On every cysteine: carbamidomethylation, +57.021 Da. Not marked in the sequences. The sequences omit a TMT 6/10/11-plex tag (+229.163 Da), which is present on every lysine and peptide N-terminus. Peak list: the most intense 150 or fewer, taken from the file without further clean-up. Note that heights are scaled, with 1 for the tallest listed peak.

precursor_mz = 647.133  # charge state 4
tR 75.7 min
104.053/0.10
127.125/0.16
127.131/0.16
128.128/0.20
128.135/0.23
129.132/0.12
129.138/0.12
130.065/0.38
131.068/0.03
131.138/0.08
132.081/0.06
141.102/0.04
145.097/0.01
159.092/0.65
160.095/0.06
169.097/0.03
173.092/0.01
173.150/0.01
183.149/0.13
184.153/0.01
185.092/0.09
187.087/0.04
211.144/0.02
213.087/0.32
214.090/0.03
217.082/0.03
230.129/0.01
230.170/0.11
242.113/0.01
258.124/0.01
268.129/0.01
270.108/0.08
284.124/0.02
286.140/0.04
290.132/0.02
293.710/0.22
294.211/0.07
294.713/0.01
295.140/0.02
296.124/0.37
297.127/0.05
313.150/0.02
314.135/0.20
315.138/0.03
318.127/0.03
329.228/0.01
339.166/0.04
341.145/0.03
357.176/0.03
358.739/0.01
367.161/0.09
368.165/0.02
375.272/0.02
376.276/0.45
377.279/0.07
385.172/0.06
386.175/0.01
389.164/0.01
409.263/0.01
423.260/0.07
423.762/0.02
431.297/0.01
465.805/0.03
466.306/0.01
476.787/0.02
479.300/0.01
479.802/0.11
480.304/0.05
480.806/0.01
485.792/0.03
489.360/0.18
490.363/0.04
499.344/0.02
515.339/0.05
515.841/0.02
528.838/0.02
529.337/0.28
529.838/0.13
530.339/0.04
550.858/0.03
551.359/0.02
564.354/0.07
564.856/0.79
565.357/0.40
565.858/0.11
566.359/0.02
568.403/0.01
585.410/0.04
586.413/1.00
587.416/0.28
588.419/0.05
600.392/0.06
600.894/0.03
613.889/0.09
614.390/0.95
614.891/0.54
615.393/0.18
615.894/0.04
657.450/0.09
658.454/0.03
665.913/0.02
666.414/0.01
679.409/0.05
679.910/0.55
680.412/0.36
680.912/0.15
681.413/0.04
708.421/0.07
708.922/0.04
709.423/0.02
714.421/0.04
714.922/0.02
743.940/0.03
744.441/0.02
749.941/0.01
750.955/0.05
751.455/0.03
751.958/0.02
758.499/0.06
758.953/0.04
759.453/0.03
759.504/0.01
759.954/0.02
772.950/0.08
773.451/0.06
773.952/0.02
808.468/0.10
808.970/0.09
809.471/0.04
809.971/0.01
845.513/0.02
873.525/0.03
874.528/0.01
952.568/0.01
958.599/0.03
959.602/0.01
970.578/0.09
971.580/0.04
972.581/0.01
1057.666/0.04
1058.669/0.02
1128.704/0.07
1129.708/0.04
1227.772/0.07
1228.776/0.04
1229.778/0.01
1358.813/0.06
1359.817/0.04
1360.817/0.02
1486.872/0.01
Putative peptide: KEELVAVMWAPDTAPIK
ID confidence: almost certain
Could also be: nothing close
Molecular formula: C111[13C]12H200N23[15N]3O31S | Explained intensity: 86% | Bond coverage: 15 of 16 | Organism: Oreochromis niloticus | Neutral mass: 2584.503 Da | Order not fixed by the main ion series: K1-E2
What each peak is: M immonium 104.05, reporter 127.13, reporter 127.13, reporter 128.13, reporter 128.14, reporter 129.13, reporter 129.14, reporter 131.14, int AP-28 141.10, int TA-28 145.10, W immonium 159.09, W immonium isotope 160.10, int AP 169.10, int TA 173.09, int PI-28 183.15, int PI-28 isotope 184.15, int PD-28 185.09, int PI 211.14, int PD 213.09, int PD isotope 214.09, int DT 217.08, int WA-28 230.13, whole tag 230.17, int WA 258.12, int APD 284.12, int MW-28 290.13, y3(2+) 293.71, y3(2+) isotope 294.21, y3(2+) 2nd isotope 294.71, int PDT-18 296.12, int PDT-18 isotope 297.13, int PDT 314.14, int PDT isotope 315.14, int MW 318.13, y4(2+) 329.23, b2(2+) 358.74, y1 376.28, y1 isotope 377.28, int APDT 385.17, int APDT isotope 386.18, int MWA 389.16, b3(2+) 423.26, b3(2+) isotope 423.76, y7-18(2+) 476.79, b4(2+) 479.80, b4(2+) isotope 480.30, b4(2+) 2nd isotope 480.81, y7(2+) 485.79, y2 489.36, y2 isotope 490.36, b5(2+) 529.34, b5(2+) isotope 529.84, b5(2+) 2nd isotope 530.34, b6(2+) 564.86, b6(2+) isotope 565.36, b6(2+) 2nd isotope 565.86, b6(2+) 3rd isotope 566.36, y3-18 568.40, y3 586.41, y3 isotope 587.42, y3 2nd isotope 588.42, b7(2+) 614.39, b7(2+) isotope 614.89, b7(2+) 2nd isotope 615.39, b7(2+) 3rd isotope 615.89, y4 657.45, y4 isotope 658.45, b8(2+) 679.91, b8(2+) isotope 680.41, b8(2+) 2nd isotope 680.91, b8(2+) 3rd isotope 681.41, y5 758.50, y5 isotope 759.50, b9(2+) 772.95, b9(2+) isotope 773.45, b9(2+) 2nd isotope 773.95, b10(2+) 808.47, b10(2+) isotope 808.97, b10(2+) 2nd isotope 809.47, b10(2+) 3rd isotope 809.97, b3 845.51, y6 873.53, y6 isotope 874.53, y7-18 952.57, b4 958.60, b4 isotope 959.60, y7 970.58, y7 isotope 971.58, y7 2nd isotope 972.58, b5 1057.67, b5 isotope 1058.67, b6 1128.70, b6 isotope 1129.71, b7 1227.77, b7 isotope 1228.78, b7 2nd isotope 1229.78, b8 1358.81, b8 isotope 1359.82, b8 2nd isotope 1360.82

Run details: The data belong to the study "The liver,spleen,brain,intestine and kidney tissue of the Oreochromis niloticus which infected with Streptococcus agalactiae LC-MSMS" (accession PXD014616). Organism of origin: Oreochromis niloticus niloticus. Tissue lysis in urea/SDS, reduction, alkylation, trypsin digestion, TMT labelling, pooling, high-pH reversed-phase fractionation, then nanoLC C18 with Q Exactive MS/MS (m/z 350-1300). The sample: fraction: 5. Digest: trypsin. Instrument = Q Exactive; fragmentation = HCD.